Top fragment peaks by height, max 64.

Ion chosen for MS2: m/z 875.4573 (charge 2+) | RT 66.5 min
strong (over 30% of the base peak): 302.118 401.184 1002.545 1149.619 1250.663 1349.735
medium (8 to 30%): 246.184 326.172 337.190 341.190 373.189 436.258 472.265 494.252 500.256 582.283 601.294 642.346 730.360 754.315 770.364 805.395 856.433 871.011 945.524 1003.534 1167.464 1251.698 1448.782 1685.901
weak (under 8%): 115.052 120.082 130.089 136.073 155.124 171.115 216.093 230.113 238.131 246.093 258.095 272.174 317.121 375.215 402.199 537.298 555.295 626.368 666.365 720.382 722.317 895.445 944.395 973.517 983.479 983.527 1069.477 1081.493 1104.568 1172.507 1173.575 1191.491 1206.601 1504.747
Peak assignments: 246.184 is y2, 945.524 is y9, 1002.545 is y10, 1149.619 is y11, 1250.663 is y12, 1349.735 is y13, 1448.782 is y14, 302.118 is b3, 401.184 is b4, 500.256 is b5, 601.294 is b6, 805.395 is b8, 1173.575 is b12, 1504.747 is b15, 666.365 is y13-18^2, 337.190 is b4-64, 436.258 is b5-64, 730.360 is b7-18, 373.189 is a4, 120.082 is immonium F
Best candidate: PGM(+15.99)VVTFGPTGLTTEVK - likely, 65%; alternatively P(+15.99)GMVVTFGPTGLTTEVK - long shot, 35%
The peaks do not settle the modification site.
Measured neutral mass: 1748.900 Da

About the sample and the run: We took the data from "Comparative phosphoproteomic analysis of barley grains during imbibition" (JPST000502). The sample: organism: Hordeum vulgare; strain: Golden Promise; material: embryo; extract: phosphopeptide enrichment (HAMMOC, titania). Proteolysis was carried out with trypsin. Instrument = TripleTOF 5600.